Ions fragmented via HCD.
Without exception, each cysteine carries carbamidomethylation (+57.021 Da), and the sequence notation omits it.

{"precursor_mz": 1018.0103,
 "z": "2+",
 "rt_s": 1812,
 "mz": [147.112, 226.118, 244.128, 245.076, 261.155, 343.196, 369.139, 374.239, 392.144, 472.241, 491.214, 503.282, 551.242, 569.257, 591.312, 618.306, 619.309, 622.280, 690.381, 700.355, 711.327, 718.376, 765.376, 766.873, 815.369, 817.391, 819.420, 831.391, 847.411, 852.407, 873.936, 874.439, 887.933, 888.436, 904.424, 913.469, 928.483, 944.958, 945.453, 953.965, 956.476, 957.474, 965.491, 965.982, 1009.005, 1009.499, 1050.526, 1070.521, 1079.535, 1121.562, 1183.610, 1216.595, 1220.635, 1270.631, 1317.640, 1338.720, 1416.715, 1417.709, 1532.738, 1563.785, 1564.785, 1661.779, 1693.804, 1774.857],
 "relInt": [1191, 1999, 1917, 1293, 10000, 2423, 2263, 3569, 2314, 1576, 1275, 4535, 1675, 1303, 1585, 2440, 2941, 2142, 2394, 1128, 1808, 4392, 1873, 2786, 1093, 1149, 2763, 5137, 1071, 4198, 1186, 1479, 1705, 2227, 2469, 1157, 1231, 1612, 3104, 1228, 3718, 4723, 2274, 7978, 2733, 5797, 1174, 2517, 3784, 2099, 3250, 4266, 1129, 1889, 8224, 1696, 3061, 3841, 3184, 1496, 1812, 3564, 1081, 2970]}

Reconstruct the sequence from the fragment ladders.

For precursor m/z 1018.0103 and charge 2+: neutral mass 2034.006 Da.

For the y series, read from the C-terminus and start from water plus a proton (19.018):
y1 147.112: +128.094 = K
y2 261.155: +114.043 = N
y3 374.239: +113.084 = L/I
y4 503.282: +129.043 = E
y5 618.306: +115.024 = D
y6 765.376: +147.070 = F
y7 852.407: +87.031 = S
y8 965.491: +113.084 = L/I
y9 1079.535: +114.044 = N
y10 1216.595: +137.060 = H
y11 1317.640: +101.045 = T
y12 1416.715: +99.075 = V
y13 1563.785: +147.070 = F
Interval from the last y ion to the full peptide (MH+): 471.23 = a gap, left open

b series, reading in from the N-terminus, initial value a proton (1.007):
b(n) 343.196: +342.189 = a gap consistent with R + W
b(n) 472.241: +129.045 = E
b(n) 619.309: +147.068 = F
b(n) 718.376: +99.067 = V
b(n) 819.420: +101.044 = T
b(n) 956.476: +137.056 = H
b(n) 1070.521: +114.045 = N
b(n) 1183.610: +113.089 = L/I
b(n) 1270.631: +87.021 = S
b(n) 1417.709: +147.078 = F
b(n) 1532.738: +115.029 = D
b(n) 1661.779: +129.041 = E
b(n) 1774.857: +113.078 = L/I
MH+ less water exceeds the last b ion by 242.15, corresponding to a gap consistent with E + L/I, or K + N

The steps fix (342.189 Da)EFVTHNLSFDELNK, where a mass stands for residues that they leave open. Any L could be I.

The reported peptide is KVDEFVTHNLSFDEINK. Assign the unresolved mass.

342.189 Da is KVD, whose residues add up to 342.190.
Whole peptide: calculated 2034.006 Da, measured 2034.006.

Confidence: 99%
Interpreted peaks:
  147.112 y1
  244.128 y2-NH3
  245.076 internal DE
  261.155 y2
  343.196 b3
  374.239 y3
  392.144 internal DEF
  472.241 b4
  491.214 internal VDEF
  503.282 y4
  591.312 a5
  618.306 y5
  619.309 b5
  690.381 a6
  718.376 b6
  765.376 y6
  766.873 b13 2+
  819.420 b7
  831.391 b14 2+
  852.407 y7
  887.933 b15 2+
  888.436 b15 2+ iso1
  904.424 y15 2+
  928.483 a8
  944.958 b16 2+
  945.453 y16-NH3 2+
  953.965 y16 2+
  956.476 b8
  965.491 y8
  1009.005 precursor-H2O 2+
  1009.499 precursor-NH3 2+
  1070.521 b9
  1079.535 y9
  1183.610 b10
  1216.595 y10
  1270.631 b11
  1317.640 y11
  1416.715 y12
  1417.709 b12
  1532.738 b13
  1563.785 y13
  1564.785 y13 iso1
  1661.779 b14
  1774.857 b15